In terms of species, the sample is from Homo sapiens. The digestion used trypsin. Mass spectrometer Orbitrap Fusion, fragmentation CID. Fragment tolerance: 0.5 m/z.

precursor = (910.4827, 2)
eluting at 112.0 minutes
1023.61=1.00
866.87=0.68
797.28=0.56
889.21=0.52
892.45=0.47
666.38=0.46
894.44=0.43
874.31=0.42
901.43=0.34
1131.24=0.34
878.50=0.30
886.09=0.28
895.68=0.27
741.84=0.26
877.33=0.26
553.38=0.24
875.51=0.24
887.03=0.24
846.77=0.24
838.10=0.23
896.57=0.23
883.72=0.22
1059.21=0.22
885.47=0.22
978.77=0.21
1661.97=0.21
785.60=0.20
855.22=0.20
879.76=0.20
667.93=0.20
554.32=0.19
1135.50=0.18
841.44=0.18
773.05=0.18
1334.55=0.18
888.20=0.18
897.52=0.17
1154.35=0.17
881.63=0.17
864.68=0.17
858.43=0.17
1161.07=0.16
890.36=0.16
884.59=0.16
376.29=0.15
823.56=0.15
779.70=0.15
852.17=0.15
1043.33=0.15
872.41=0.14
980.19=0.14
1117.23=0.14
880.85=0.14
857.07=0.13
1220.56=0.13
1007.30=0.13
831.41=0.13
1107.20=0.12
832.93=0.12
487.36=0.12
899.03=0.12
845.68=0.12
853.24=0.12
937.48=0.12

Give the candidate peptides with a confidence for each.
(tmt)-C(cam)YLMPFGTGTSK(tmt) (prob. 95%)

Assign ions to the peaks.
y1 at 376.29 | b2 at 553.38 | b3 at 666.38 | b4 at 797.28 | b5 at 894.44 | p-H2O^2 at 901.43 | y8 at 1023.61

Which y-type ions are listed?
y1 and y8.